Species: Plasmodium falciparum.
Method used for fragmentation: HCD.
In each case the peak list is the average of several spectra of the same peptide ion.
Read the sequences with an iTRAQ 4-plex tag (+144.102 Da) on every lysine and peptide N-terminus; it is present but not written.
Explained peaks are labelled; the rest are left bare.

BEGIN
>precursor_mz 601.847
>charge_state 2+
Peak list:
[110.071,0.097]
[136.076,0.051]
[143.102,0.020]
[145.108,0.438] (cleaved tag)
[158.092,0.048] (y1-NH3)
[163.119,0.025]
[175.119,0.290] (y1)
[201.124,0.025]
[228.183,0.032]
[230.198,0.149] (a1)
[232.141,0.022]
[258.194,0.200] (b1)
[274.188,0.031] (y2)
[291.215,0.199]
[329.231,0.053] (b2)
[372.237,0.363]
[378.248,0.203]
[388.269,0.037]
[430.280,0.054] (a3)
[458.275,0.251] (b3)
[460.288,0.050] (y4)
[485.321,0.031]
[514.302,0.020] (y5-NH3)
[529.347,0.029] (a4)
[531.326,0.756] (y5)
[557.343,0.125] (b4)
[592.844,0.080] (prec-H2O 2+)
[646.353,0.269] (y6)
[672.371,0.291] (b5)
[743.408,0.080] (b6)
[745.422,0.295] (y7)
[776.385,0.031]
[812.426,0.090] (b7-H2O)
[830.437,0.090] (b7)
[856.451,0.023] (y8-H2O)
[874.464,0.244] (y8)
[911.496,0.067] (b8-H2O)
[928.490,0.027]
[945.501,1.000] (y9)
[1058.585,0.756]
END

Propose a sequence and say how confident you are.
IAEVDASVVR
Confidence in the match: high, 99%